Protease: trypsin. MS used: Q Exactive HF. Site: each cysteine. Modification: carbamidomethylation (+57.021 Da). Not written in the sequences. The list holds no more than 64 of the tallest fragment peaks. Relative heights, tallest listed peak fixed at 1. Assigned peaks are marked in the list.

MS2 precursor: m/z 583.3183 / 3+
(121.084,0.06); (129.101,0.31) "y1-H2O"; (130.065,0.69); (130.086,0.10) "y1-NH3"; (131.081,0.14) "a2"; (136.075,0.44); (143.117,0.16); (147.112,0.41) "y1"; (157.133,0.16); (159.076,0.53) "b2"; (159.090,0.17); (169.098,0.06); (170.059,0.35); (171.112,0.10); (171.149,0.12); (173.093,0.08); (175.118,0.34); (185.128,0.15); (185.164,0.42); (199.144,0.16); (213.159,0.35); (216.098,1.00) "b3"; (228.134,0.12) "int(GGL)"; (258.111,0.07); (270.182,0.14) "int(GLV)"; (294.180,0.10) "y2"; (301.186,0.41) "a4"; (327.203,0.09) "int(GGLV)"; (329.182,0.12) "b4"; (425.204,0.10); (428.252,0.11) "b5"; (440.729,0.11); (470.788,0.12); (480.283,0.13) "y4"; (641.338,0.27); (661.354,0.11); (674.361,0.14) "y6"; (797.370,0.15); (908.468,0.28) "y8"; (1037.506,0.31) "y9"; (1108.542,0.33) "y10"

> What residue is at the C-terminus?
K = lysine.

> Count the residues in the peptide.
The peptide has 17 residues.

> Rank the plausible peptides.
TGGLVVLAESFGHSVFK, probability 0.99

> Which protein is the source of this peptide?
Protein transport protein SEC23 (LOC100803793, I1JMB0), residues 372 to 388; number of other genes with the same peptide: 1.